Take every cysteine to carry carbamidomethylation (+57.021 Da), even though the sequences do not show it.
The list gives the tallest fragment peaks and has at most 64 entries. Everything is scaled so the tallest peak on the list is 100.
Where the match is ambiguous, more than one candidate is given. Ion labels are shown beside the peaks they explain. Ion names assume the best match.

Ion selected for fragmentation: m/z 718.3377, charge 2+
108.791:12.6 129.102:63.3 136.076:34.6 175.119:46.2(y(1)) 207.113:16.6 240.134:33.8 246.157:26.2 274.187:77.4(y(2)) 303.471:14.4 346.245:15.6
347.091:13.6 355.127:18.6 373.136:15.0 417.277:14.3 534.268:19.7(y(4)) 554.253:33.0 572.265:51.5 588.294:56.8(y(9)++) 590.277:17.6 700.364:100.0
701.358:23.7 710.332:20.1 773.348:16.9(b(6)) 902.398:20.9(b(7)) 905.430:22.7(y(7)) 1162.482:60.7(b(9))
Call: MENRIEEMEVR
Chance of being right: 0.99
PTMs: none
Chemical formula: C57H98N18O21S2
Monoisotopic mass: 1434.6595 Da
Precursor mass error: +0.9 ppm
Explained intensity: 38%
Cleavages seen: 6 of 10
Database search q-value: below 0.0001
From protein: Modulator of liaIHGFSR (YvqIHGFEC) operon expression (BATR1942_14480, A0ABM5M0V8)
Observed mass: 1434.661 Da

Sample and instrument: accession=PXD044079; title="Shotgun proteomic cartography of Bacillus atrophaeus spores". Origin (species): Bacillus atrophaeus ATCC 9372. Protease used: trypsin. What were the spectra measured on? Q Exactive HF.